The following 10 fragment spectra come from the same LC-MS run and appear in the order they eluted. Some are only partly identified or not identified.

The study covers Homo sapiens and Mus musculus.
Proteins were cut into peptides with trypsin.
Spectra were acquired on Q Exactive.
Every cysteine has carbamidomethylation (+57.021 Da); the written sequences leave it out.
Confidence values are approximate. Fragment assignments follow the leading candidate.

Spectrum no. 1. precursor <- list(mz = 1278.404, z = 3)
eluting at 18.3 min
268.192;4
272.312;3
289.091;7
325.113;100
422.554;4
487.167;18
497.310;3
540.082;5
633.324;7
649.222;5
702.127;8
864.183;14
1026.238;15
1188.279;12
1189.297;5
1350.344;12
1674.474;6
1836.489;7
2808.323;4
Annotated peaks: nothing assigned
Best hit: no reliable match
Measured neutral mass: 3832.190 Da

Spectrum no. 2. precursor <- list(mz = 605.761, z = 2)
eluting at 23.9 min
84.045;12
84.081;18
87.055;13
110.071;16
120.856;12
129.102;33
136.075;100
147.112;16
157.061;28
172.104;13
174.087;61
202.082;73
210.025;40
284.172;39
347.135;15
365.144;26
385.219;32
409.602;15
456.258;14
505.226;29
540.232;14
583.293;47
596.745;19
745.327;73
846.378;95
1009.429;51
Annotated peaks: nothing assigned
Best hit: not identified
Measured neutral mass: 1209.507 Da

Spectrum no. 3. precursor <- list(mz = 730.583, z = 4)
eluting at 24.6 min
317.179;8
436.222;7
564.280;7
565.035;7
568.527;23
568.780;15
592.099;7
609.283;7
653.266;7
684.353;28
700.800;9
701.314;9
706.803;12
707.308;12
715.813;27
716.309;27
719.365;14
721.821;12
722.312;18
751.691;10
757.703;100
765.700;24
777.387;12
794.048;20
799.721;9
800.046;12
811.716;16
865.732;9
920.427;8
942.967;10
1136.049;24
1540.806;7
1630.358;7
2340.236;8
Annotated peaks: nothing assigned
Best hit: no peptide assigned
Measured neutral mass: 2918.303 Da

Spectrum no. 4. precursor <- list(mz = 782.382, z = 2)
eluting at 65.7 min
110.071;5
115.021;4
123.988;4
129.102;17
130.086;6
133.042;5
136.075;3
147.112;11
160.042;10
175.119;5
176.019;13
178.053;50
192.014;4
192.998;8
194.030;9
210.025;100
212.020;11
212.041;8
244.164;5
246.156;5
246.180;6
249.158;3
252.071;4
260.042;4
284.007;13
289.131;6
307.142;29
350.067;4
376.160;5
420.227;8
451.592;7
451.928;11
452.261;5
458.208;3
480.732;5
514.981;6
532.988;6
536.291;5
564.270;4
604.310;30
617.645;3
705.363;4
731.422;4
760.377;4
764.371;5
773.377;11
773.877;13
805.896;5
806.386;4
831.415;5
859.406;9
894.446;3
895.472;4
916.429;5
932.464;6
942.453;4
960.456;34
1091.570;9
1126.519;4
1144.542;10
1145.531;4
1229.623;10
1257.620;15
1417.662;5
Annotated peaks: 960.456 (b9) | 604.310 (y5) | 307.142 (y2) | 129.102 (y1-H2O) | 1257.620 (b12) | 773.877 (precursor-NH3^2) | 147.112 (y1) | 773.377 (precursor-H2O^2) | 1229.623 (a12) | 1144.542 (b11) | 859.406 (b8) | 420.227 (y3) | 932.464 (a9) | 130.086 (y1-NH3) | 289.131 (y2-H2O) | 1417.662 (b13) | 480.732 (b9^2) | 831.415 (a8) | 133.042 (C(cam) immonium) | 705.363 (y6) | 1126.519 (b11-H2O) | 942.453 (b9-H2O) | 458.208 (PSLC internal)
Best hit: RSPACSSLTPSLCK (fairly confident)
Monoisotopic mass: 1562.7545 Da
Measured neutral mass: 1562.749 Da

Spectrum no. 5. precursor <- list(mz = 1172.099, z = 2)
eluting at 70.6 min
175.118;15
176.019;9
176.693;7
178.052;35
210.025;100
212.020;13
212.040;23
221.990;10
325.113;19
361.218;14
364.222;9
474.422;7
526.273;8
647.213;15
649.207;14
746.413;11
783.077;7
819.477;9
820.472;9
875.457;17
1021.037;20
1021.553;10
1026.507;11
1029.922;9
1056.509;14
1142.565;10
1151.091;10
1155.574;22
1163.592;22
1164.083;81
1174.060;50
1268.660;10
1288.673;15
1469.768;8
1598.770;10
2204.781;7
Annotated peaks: 1163.592 (precursor-NH3^2) | 1155.574 (b10) | 875.457 (y7) | 175.118 (y1) | 1056.509 (b9) | 361.218 (y3) | 746.413 (y6)
Best hit: SQQALQERDVAIEEKQEVSR (fairly confident)
Monoisotopic mass: 2342.1826 Da
Measured neutral mass: 2342.183 Da

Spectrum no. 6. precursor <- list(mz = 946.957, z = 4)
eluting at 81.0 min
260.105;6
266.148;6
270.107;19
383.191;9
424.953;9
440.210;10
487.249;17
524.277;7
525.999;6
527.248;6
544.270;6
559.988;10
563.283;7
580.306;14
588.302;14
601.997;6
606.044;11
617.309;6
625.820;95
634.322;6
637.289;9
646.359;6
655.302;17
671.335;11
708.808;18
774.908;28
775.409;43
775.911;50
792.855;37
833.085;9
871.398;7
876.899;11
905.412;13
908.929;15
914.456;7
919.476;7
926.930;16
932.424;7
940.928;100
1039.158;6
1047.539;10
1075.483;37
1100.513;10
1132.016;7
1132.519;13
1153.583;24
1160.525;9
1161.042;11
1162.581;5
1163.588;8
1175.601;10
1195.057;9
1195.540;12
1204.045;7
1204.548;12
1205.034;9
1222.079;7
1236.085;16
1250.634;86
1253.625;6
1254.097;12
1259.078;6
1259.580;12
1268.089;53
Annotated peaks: 940.928 (b18^2) | 625.820 (y13^2) | 1250.634 (y13) | 1268.089 (b25^2) | 1075.483 (b21^2) | 792.855 (b14^2) | 1153.583 (y12) | 270.107 (PGD internal) | 708.808 (b12^2) | 487.249 (y5) | 580.306 (PPAAKD internal) | 1132.519 (b34^3) | 905.412 (b17^2) | 1204.548 (b24^2 13C) | 1195.540 (b24-NH3^2) | 1259.580 (b25-H2O^2 13C) | 671.335 (y7) | 876.899 (b16^2) | 440.210 (PGDLG internal) | 1160.525 (b23^2) | 383.191 (PGDL internal) | 1132.016 (b22^2) | 1204.045 (b24^2) | 914.456 (y9) | 932.424 (b18-NH3^2) | 871.398 (b7) | 527.248 (PGDLGS internal) | 1259.078 (b25-H2O^2) | 266.148 (PAP internal) | 617.309 (y13-NH3^2)
Best hit: NRDRAEEPM[Oxidation]ATEPAPAGAPGDLGSQPPAAKDPSPSVQG (fairly confident)
Monoisotopic mass: 3783.7758 Da
Measured neutral mass: 3783.799 Da

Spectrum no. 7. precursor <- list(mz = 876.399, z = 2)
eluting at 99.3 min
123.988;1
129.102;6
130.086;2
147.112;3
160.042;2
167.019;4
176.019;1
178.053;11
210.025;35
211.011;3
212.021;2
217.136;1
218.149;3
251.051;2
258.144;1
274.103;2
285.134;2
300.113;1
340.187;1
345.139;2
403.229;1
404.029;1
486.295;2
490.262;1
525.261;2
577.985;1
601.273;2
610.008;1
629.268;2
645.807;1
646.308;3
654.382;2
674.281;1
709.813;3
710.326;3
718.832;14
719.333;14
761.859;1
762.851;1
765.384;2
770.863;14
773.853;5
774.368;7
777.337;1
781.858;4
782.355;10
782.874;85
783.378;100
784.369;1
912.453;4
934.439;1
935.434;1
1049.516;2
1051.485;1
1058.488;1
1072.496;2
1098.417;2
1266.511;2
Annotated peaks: nothing assigned
Best hit: no reliable match
Measured neutral mass: 1750.783 Da

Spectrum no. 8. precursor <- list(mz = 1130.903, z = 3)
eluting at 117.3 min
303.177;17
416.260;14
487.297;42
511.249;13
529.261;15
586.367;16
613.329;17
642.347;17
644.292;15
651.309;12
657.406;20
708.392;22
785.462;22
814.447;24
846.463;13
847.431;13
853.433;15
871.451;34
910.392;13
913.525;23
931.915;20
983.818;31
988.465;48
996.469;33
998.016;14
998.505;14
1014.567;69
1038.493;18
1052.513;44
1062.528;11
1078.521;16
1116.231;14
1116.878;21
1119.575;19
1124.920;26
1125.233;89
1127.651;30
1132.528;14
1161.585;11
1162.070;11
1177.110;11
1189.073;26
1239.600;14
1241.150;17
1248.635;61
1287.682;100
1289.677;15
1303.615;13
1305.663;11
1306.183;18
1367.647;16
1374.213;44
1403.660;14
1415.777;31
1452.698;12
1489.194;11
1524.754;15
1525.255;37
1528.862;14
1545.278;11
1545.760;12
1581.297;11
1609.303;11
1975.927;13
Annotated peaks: 1287.682 (y11) | 1125.233 (precursor-NH3^3) | 1014.567 (y9) | 988.465 (b17^2) | 1052.513 (b18^2) | 1374.213 (y23^2) | 487.297 (y4) | 1525.255 (y26^2 13C) | 1415.777 (y12) | 1127.651 (y10) | 1189.073 (b20^2) | 913.525 (y8) | 708.392 (y12^2) | 785.462 (y7) | 931.915 (b16^2) | 657.406 (y6) | 1038.493 (b9) | 1241.150 (y21^2) | 303.177 (y2) | 586.367 (y5) | 1367.647 (b23^2) | 644.292 (b6) | 1524.754 (y26^2) | 529.261 (b5) | 1528.862 (y13) | 1239.600 (b21^2) | 416.260 (y3) | 998.016 (y17^2) | 1132.528 (b19^2) | 846.463 (y14^2) | 1303.615 (b22^2) | 910.392 (b8) | 1975.927 (b17) | 511.249 (b5-H2O) | 1452.698 (b25^2) | 1305.663 (y22^2) | 1581.297 (y27^2) | 1177.110 (y20^2) | 1062.528 (y18^2)
Best hit: TQLGEDHEKTKESSEYLKCLTQQAVALQR (confident)
Monoisotopic mass: 3389.6885 Da
Measured neutral mass: 3389.687 Da

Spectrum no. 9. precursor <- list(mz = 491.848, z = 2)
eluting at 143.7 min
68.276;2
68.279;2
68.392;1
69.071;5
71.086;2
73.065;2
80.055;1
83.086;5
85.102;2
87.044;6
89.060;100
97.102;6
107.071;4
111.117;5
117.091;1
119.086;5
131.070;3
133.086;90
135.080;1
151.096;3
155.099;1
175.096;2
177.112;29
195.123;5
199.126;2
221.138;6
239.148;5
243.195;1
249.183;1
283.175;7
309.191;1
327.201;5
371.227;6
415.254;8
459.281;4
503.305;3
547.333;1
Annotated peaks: nothing assigned
Best hit: unknown
Measured neutral mass: 981.681 Da

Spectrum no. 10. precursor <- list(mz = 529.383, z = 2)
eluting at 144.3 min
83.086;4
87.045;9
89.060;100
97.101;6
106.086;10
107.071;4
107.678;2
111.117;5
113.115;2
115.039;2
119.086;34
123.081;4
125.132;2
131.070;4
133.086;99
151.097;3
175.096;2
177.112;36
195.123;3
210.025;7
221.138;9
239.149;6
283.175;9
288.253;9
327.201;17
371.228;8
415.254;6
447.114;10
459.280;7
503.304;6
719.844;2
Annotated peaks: nothing assigned
Best hit: none found
Measured neutral mass: 1056.751 Da